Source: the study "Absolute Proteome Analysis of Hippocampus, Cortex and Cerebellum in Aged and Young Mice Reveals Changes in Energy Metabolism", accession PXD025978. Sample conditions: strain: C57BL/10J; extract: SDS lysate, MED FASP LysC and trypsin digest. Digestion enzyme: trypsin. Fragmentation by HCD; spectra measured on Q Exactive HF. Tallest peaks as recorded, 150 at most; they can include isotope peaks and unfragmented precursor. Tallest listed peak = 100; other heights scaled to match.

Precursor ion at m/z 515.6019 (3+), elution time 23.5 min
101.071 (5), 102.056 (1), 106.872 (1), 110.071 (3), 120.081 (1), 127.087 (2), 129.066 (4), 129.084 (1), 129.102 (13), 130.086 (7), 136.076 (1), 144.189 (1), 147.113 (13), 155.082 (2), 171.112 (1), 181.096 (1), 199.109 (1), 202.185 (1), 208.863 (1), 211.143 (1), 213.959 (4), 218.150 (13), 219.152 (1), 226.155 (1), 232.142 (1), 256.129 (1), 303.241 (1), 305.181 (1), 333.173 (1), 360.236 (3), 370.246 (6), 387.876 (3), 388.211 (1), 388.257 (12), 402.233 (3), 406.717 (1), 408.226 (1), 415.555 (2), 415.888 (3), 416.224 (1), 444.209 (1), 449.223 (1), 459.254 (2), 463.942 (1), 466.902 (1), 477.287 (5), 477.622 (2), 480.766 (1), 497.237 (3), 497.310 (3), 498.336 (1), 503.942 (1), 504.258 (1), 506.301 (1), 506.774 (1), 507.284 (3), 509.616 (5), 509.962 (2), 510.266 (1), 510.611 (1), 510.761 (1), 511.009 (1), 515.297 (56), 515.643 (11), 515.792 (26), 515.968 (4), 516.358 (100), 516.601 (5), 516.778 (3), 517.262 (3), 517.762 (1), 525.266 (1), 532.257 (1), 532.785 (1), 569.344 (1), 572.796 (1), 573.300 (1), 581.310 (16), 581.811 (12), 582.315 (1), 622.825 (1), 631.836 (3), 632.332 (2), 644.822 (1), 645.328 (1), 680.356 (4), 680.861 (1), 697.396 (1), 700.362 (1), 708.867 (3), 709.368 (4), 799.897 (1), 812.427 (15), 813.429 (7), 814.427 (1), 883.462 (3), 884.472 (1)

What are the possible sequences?
GAGPTPFSRQADGRK - 0.99

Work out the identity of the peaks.
581.310: y10^2
129.102: y1-18
147.113: y1
581.811: y10^2 isotope
130.086: y1-17
101.071: a2
129.066: b2
680.356: y12^2
709.368: y13^2 isotope
708.867: y13^2
360.236: y3
631.836: y11^2
459.254: y8^2
256.129: int. GPT
572.796: y10-17^2
120.081: imm(F)
573.300: y10-17^2 isotope
532.785: y9^2
680.861: y12^2 isotope
582.315: y10^2 2nd isotope
700.362: y13-17^2
622.825: y11-18^2

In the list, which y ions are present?
y1, y3, y8, y9, y10, y11, y12 and y13.

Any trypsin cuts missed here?
2 skipped, after R9 and R14.